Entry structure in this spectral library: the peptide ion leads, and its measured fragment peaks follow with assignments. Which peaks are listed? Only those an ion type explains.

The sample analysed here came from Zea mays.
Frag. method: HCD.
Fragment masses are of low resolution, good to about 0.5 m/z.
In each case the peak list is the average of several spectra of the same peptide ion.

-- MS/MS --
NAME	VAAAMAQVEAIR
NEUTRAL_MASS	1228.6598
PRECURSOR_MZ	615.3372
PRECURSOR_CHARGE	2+
|m/z|I(rel)|Annotation|
|:---|:---|:---|
|143.14|32|a2+|
|171.15|48|b2+|
|175.15|26|y1+|
|214.17|12|a3+|
|242.21|42|b3+|
|285.23|13|a4+|
|288.33|5|y2+|
|313.26|14|b4+|
|359.30|14|y3+|
|416.32|7|a5+|
|444.29|6|b5+|
|459.41|8|y8++|
|488.45|19|y4+|
|587.44|28|y5+|
|588.39|6|y5+ 13C|
|697.52|6|y6-H2O+|
|698.47|8|y6-NH3+|
|715.52|45|y6+|
|716.51|12|y6+ 13C|
|786.56|100|y7+|
|787.56|27|y7+ 13C|
|900.55|10|y8-NH3+|
|901.57|5|y8-NH3+ 13C|
|917.58|76|y8+|
|918.56|21|y8+ 13C|
|988.65|46|y9+|
|989.66|13|y9+ 13C|
|1059.66|38|y10+|
|1060.65|14|y10+ 13C|
|1130.64|10|y11+|
Confidence: 0.99

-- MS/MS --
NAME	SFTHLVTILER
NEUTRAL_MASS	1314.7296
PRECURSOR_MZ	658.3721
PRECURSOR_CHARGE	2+
|m/z|I(rel)|Annotation|
|:---|:---|:---|
|175.15|24|y1+|
|207.17|28|a2+|
|235.17|16|b2+|
|304.33|4|y2+|
|400.32|5|y3-NH3+|
|417.35|7|y3+|
|445.31|13|a4+|
|455.34|10|b4-H2O+|
|473.28|21|b4+|
|474.31|4|b4+ 13C|
|491.00|43|y8++|
|530.44|9|y4+|
|532.44|6|y9-H2O++|
|541.53|18|y9++|
|558.37|12|a5+|
|568.37|4|b5-H2O+|
|586.38|20|b5+|
|587.40|6|b5+ 13C|
|631.50|45|y5+|
|632.48|9|y5+ 13C|
|649.59|13|p-H2O++|
|685.49|7|b6+|
|730.56|100|y6+|
|731.56|25|y6+ 13C|
|768.51|4|b7-H2O+|
|843.66|91|y7+|
|844.64|26|y7+ 13C|
|980.70|31|y8+|
|981.70|10|y8+ 13C|
|1081.73|17|y9+|
|1082.70|5|y9+ 13C|
Confidence: 0.99